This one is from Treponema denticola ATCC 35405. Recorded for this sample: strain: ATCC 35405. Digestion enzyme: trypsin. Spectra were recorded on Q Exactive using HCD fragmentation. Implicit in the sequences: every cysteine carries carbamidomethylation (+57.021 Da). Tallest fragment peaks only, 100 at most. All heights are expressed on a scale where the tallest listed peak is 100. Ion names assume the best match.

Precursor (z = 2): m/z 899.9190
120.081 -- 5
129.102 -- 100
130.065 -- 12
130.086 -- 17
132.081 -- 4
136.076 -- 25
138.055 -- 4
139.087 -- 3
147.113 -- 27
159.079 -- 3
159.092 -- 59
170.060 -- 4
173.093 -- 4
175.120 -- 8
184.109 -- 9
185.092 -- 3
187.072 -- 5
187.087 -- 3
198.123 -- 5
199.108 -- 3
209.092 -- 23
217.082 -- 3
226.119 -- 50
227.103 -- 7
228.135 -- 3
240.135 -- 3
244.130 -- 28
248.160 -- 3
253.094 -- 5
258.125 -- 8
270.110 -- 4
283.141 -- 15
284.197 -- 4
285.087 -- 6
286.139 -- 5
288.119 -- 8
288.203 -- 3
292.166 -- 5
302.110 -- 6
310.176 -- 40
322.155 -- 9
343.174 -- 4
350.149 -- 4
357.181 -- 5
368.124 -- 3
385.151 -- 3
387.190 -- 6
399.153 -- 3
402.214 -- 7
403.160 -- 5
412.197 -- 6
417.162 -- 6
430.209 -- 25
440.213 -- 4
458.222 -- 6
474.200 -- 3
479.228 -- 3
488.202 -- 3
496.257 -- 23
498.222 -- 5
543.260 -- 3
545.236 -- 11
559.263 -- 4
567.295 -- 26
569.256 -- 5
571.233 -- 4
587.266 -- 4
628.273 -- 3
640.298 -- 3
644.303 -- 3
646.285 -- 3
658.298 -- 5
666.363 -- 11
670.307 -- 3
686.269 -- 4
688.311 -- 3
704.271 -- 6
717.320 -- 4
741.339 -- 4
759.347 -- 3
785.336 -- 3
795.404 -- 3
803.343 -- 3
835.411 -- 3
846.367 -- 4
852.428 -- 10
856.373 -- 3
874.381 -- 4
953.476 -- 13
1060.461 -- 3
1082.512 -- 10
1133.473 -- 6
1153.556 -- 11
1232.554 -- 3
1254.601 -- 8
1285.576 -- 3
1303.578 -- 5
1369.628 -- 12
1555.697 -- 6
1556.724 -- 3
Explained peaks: 129.102 (y1-H2O), 130.086 (y1-NH3), 136.076 (immonium Y), 147.113 (y1), 159.079 (internal TG), 159.092 (immonium W), 173.093 (internal TA), 187.072 (internal GE), 217.082 (internal DT), 226.119 (b2-H2O), 227.103 (b2-NH3), 244.130 (b2), 258.125 (internal AW), 270.110 (internal DTA-H2O), 286.139 (internal GEV), 288.119 (internal DTA), 292.166 (y2-H2O), 310.176 (y2), 322.155 (internal WY-CO), 350.149 (internal WY), 385.151 (internal WDT-H2O), 387.190 (internal TGEV), 402.214 (a3), 403.160 (internal WDT), 412.197 (b3-H2O), 417.162 (internal DTAE), 430.209 (b3), 474.200 (internal WDTA), 479.228 (y3-NH3), 496.257 (y3), 545.236 (b4), 567.295 (y4), 628.273 (b5-H2O), 646.285 (b5), 666.363 (y5), 717.320 (b6), 795.404 (y6), 835.411 (y7-NH3), 846.367 (b7), 852.428 (y7), 953.476 (y8), 1082.512 (y9), 1133.473 (b10), 1153.556 (y10), 1232.554 (b11), 1254.601 (y11), 1285.576 (b12-H2O), 1303.578 (b12), 1369.628 (y12), 1555.697 (y13)
Leading candidate: DKWDTAETGEVAWYK, probability 99%
PTMs: none; Calculated monoisotopic mass: 1797.8210 Da; Share of listed intensity explained: 73%; Backbone bonds with an ion: 13 of 14; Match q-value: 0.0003; Source protein: Sulfatase-modifying factor enzyme-like domain-containing protein (TDE_2101, Q73KW6); Protein positions: 248-262; Organism: Treponema denticola; Observed mass: 1797.823 Da